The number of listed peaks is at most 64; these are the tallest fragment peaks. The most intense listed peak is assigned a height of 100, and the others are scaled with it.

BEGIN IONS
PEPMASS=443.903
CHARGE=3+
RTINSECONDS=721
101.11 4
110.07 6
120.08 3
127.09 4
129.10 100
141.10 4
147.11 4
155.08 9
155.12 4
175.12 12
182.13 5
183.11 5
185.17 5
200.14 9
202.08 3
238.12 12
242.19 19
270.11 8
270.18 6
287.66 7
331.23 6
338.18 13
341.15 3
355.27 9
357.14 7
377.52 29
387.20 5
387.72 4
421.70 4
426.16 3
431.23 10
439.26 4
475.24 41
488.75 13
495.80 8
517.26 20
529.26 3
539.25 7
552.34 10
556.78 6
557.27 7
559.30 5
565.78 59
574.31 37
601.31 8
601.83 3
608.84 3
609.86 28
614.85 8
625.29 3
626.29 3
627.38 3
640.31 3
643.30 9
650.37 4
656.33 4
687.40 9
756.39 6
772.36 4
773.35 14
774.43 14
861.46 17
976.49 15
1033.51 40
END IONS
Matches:
1. KAPGN[Deamidated]SSIVHYR (confidence 99%)
Theoretical neutral mass: 1328.6837 Da | Explained intensity: 61% | Backbone bonds with an ion: 10 of 11 | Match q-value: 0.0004 | From protein: Large ribosomal subunit protein eL34 (rpl34e, Q6LZK0) | Position in protein: 17-28 | Taxon: Methanococcus maripaludis | Neutral mass: 1328.687 Da | Residues the ladder does not order: K1-A2
Fragment matches: 565.78 [y10^2], 475.24 [y3], 1033.51 [y9], 574.31 [y4], 377.52 [y10^3], 517.26 [y9^2], 861.46 [y7], 976.49 [y8], 774.43 [y6], 338.18 [y2], 488.75 [y8^2], 238.12 [y3^2], 175.12 [y1], 431.23 [y7^2], 200.14 [b2], 155.08 [PG internal], 687.40 [y5], 643.30 [b7], 270.11 [PGN[Deamidated] internal], 287.66 [y4^2], 557.27 [y10-NH3^2], 357.14 [PGN[Deamidated]S internal], 539.25 [b6-NH3], 110.07 [H immonium], 756.39 [b8], 556.78 [y10-H2O^2], 182.13 [b2-H2O], 183.11 [b2-NH3], 101.11 [a1], 387.72 [y6^2], 127.09 [PG-CO internal], 625.29 [b7-H2O], 341.15 [APGN[Deamidated] internal], 626.29 [b7-NH3]

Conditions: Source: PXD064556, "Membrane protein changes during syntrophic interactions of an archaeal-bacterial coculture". The study's record names Nitratidesulfovibrio vulgaris str. Hildenborough and Methanococcus maripaludis S2. Sample details: treatment: monoculture; material: whole cells; medium: CCMA medium, anaerobic, 37 °C; time: stationary phase. The digesting enzyme was trypsin. Tandem mass spectra were obtained on Orbitrap Exploris 480 by means of HCD fragmentation.